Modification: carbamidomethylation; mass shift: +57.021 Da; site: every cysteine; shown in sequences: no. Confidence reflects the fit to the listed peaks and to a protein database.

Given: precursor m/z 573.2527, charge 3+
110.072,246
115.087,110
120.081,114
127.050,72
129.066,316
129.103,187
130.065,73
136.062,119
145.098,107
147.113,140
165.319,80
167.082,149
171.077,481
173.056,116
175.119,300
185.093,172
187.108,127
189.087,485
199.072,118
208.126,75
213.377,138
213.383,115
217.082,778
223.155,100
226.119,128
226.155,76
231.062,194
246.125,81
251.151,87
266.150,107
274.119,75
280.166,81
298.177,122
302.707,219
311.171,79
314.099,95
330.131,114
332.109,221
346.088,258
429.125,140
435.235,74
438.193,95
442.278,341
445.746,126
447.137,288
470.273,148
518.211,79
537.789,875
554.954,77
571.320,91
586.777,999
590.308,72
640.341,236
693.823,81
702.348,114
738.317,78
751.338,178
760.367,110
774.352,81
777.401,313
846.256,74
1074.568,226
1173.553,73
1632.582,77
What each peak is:
175.119,y1
442.278,y4
571.320,y5
738.317,y6
438.193,y7^2
586.777,y10^2
693.823,y12^2
751.338,y13^2
217.082,b2
332.109,b3
447.137,b4
640.341,y6-98
777.401,y7-98
445.746,y8-98^2
1074.568,y10-98
537.789,y10-98^2
702.348,y13-98^2
199.072,b2-18
314.099,b3-18
429.125,b4-18
189.087,a2
167.082,int. PS-18
185.093,int. PS
223.155,int. LH-28
231.062,int. DD
251.151,int. LH
280.166,int. PSL-18
298.177,int. PSL
330.131,int. DDV
346.088,int. DDD
435.235,int. PSLH
110.072,H immonium
Peptide call: TDDDVPSLHS(+79.97)EPVAR
Chance of being right: 0.99
Runners-up: none
Mods: phosphorylation on S10; Share of listed intensity explained: 66%; Neutral mass: 1716.736 Da; Residues the ladder does not order: T1-D2, P6-L8, P12-A14

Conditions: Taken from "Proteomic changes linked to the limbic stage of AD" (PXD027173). organism=Homo sapiens. Experimental condition: material: brain tissue, hippocampal formation; clinical group: Alzheimer's disease (Braak stage III-IV); extract: Fe(III)-IMAC phosphopeptide enrichment. Enzymatic digestion was performed using trypsin. How were the spectra acquired? On Q Exactive HF, using HCD.